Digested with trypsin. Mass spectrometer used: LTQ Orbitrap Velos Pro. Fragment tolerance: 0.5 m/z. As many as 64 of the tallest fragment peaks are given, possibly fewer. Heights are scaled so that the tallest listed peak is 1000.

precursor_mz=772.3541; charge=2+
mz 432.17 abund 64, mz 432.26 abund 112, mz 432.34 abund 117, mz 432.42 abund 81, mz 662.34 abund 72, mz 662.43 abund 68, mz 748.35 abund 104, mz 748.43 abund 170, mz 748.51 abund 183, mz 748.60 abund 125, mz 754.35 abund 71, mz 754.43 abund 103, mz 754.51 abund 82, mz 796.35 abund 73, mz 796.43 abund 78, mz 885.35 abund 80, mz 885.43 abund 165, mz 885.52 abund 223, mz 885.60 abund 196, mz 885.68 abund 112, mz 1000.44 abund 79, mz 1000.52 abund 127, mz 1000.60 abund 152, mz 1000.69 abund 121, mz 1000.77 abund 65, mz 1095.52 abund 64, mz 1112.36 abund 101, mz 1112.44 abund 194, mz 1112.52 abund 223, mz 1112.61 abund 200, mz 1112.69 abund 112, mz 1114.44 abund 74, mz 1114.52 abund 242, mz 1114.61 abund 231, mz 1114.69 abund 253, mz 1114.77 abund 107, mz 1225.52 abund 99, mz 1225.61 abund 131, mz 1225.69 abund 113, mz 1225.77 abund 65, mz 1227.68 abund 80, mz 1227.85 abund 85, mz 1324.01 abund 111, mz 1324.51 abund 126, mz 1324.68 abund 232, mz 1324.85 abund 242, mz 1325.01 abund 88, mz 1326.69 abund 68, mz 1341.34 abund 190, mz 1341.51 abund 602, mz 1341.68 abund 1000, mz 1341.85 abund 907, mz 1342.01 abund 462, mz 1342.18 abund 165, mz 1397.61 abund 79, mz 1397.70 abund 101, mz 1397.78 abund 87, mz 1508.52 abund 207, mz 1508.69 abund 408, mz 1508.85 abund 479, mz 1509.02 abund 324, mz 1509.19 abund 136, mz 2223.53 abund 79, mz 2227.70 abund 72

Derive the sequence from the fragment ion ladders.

With a charge of 2+, the precursor at m/z 772.3541 amounts to 1542.694 Da as a neutral molecule.

y series, reading in from the C-terminus, initial value water plus a proton (19.018):
y ion 432.34: +413.32 = residues not identified by this step
y ion 748.51: +316.17 = a mass that would fit C(+57.02) + R
y ion 885.52: +137.01 = H
y ion 1000.60: +115.08 = D
y ion 1114.69: +114.09 = N
y ion 1227.85: +113.16 = L/I
y ion 1341.68: +113.83 = N
From the last y ion to the whole peptide (MH+): 202.02 = a mass that would fit A + M, or D + S, or T + T

b series | from N-terminus | start H+ (1.007):
b ion 796.43: +795.42 = residues not identified by this step
b ion 1112.52: +316.09 = a mass that would fit C(+57.02) + R
b ion 1225.61: +113.09 = L/I
b ion 1326.69: +101.08 = T
b ion 1397.70: +71.01 = A
Whole peptide (MH+, less water) minus the last b ion: 127.99 = K/Q

What the steps support is (202.02 Da)NLNDH(316.09 Da)LTA(K/Q); they leave the rest open. Leu and Ile weigh the same, so both are written L.

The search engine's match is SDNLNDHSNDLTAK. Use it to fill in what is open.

SD accounts for the 202.02 gap (calc. 202.059).
SND accounts for the 316.09 gap (calc. 316.102).
Whole peptide: calculated 1542.691 Da, measured 1542.694.

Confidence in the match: 0.99
Annotation: 1341.68 [y12], 1114.69 [y10], 1324.85 [y12-NH3], 1112.52 [b10], 885.52 [y8], 748.51 [y7], 1000.60 [y9], 1225.61 [b11], 432.34 [y4], 1397.70 [b13], 1227.85 [y11], 796.43 [b7], 662.34 [y12-H2O 2+], 1326.69 [b12], 1095.52 [b10-NH3]